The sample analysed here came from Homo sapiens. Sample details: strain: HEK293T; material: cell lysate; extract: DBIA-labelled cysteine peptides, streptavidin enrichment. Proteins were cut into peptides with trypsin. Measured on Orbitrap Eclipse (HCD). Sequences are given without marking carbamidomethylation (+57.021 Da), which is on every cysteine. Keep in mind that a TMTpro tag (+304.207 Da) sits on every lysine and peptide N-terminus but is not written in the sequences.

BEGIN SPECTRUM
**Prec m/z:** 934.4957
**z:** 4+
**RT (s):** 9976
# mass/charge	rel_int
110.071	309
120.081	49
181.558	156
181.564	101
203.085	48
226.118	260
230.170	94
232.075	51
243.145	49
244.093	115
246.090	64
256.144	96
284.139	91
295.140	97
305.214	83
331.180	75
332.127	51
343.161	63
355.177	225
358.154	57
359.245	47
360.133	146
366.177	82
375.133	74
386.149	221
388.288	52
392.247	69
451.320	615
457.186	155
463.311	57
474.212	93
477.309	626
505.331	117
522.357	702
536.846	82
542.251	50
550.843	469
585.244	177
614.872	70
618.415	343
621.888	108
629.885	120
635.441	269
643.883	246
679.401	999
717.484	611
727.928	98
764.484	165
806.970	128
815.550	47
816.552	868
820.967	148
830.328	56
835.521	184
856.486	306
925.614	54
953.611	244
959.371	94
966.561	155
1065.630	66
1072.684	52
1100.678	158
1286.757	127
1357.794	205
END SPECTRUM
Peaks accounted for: 451.320 y1 +K; 522.357 y2 +A; 635.441 y3 +L; 764.484 y4 +E; 835.521 y5 +A; 966.561 y6 +M; 1065.630 y7 +V; 392.247 b1 +S; 505.331 b2 +L; 618.415 b3 +L; 717.484 b4 +V; 816.552 b5 +V; 953.611 b6 +H; 477.309 b6++; 1100.678 b7 +F; 550.843 b7++; 1286.757 b8 +W; 643.883 b8++; 1357.794 b9 +A; 679.401 b9++; 727.928 b10++ +P; 820.967 b11++ +W; 856.486 b12++ +A; 925.614 a6; 1072.684 a7; 203.085 internal MA; 226.118 internal PQ; 232.075 internal CA; 244.093 internal NE; 246.090 internal MN; 256.144 internal PW-CO; 284.139 internal PW; 332.127 internal MAE; 343.161 internal NEV; 355.177 internal WAP; 360.133 internal QCA; 375.133 internal MNE; 386.149 internal PQC; 457.186 internal APQC; 542.251 internal HFWA; 585.244 internal PQCAQ; 110.071 H immonium; 120.081 F immonium; 305.214 tag ion
Peptide call: SLLVVHFWAPWAPQCAQMNEVMAELAK (99%)
Calculated monoisotopic mass: 3733.9432 Da
Precursor error: +2.8 ppm
Cleavages seen: 19 of 26
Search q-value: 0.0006
Organism: Homo sapiens
Observed mass: 3733.954 Da
Stretches of unproven order: P13-E20